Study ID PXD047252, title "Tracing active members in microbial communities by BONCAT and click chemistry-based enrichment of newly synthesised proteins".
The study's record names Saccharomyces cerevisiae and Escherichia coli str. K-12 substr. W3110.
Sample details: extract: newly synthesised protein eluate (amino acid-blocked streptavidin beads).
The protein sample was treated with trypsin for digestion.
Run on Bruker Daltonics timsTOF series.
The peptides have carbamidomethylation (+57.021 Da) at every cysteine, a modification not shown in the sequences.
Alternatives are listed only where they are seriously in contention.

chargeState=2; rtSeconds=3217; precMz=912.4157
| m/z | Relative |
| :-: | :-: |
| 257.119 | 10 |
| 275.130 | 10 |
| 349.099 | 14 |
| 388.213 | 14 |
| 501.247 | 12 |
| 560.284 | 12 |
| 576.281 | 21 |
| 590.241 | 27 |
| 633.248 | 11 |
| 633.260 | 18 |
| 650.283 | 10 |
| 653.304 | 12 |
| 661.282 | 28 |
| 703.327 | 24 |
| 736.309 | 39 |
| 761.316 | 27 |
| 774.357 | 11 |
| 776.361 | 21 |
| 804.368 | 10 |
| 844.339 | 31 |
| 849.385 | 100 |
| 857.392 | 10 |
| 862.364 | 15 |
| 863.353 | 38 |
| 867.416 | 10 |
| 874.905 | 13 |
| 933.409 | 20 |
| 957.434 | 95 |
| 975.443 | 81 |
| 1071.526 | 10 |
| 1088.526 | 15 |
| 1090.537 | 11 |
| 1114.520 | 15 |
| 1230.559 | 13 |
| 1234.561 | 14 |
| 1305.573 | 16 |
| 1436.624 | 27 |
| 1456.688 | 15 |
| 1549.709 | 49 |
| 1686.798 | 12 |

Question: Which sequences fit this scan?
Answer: SDLMGEQTILCGMLQAG, probability 0.99

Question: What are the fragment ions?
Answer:
- y(8), 849.385
- b(9)-H2O, 957.434
- b(9), 975.443
- b(14), 1549.709
- y(7), 736.309
- b(8)-H2O, 844.339
- b(7), 761.316
- b(13), 1436.624
- y(6), 576.281
- b(6), 633.260
- b(12), 1305.573
- b(10), 1088.526
- b(8), 862.364
- internal-CGM, 349.099
- y(4), 388.213
- b(11)-H2O, 1230.559
- y(3), 275.130

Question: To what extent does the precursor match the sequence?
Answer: Using the theoretical m/z of 912.4204, one obtains an error of -5.2 ppm.

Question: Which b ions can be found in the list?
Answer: b6, b7, b8, b9, b10, b12, b13 and b14.

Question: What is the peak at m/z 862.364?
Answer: m/z 862.364 corresponds to b(8), i.e. the first 8 residues (SDLMGEQT), charge 1+.

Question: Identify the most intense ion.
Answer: m/z 849.385 is labelled y(8), which refers to the last 8 residues (LCGMLQAG), charge 1+.